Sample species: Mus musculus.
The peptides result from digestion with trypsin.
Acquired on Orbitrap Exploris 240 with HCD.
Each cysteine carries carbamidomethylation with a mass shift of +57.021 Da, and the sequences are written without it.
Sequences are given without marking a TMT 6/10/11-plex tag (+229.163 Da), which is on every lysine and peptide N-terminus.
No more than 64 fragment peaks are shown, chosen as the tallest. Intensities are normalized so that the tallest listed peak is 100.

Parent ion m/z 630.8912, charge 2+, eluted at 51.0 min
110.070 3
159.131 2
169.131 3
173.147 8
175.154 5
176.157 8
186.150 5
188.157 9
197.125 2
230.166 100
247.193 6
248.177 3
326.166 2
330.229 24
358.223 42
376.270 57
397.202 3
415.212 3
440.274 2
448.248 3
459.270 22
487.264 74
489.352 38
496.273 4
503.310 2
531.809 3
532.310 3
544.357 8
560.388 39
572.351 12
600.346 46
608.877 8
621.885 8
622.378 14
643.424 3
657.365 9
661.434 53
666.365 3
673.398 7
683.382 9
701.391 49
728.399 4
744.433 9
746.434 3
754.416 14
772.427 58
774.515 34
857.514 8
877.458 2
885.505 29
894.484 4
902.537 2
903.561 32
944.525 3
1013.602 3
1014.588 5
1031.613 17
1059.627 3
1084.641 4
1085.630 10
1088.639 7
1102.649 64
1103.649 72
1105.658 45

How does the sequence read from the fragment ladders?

With a charge of 2+, the precursor at m/z 630.8912 amounts to 1259.768 Da as a neutral molecule.

y ions read from the C-terminal end; the starting point is water plus a proton (19.018):
y1 376.270: +357.252 = K(+229.16)
y2 489.352: +113.082 = L/I
y3 560.388: +71.036 = A
y4 661.434: +101.046 = T
y5 774.515: +113.081 = L/I
y6 903.561: +129.046 = E
Last y ion to MH+: 357.21 = Q with the terminal +229.16

Start at 1.007 (a proton) and follow the b series from the N-terminus:
b1 358.223: +357.216 = Q with the terminal +229.16
b2 487.264: +129.041 = E
b3 600.346: +113.082 = L/I
b4 701.391: +101.045 = T
b5 772.427: +71.036 = A
b6 885.505: +113.078 = L/I
From the end of the b ladder to the whole peptide (MH+, less water): 357.26 = K(+229.16)

So the match is QELTALK, and its mass works out to 1259.785 Da. Telling L from I takes more than these masses.

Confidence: near certain, 99%
Matched peaks:
| m/z | ion |
|---|---|
| 230.166 | whole tag |
| 330.229 | a_1 |
| 358.223 | b_1 |
| 376.270 | y_1 |
| 415.212 | internal ELTA |
| 459.270 | a_2 |
| 487.264 | b_2 |
| 489.352 | y_2 |
| 560.388 | y_3 |
| 572.351 | a_3 |
| 600.346 | b_3 |
| 621.885 | parent-H2O++ |
| 622.378 | parent-NH3++ |
| 643.424 | y_4-H2O |
| 661.434 | y_4 |
| 673.398 | a_4 |
| 683.382 | b_4-H2O |
| 701.391 | b_4 |
| 744.433 | a_5 |
| 754.416 | b_5-H2O |
| 772.427 | b_5 |
| 774.515 | y_5 |
| 857.514 | a_6 |
| 885.505 | b_6 |
| 903.561 | y_6 |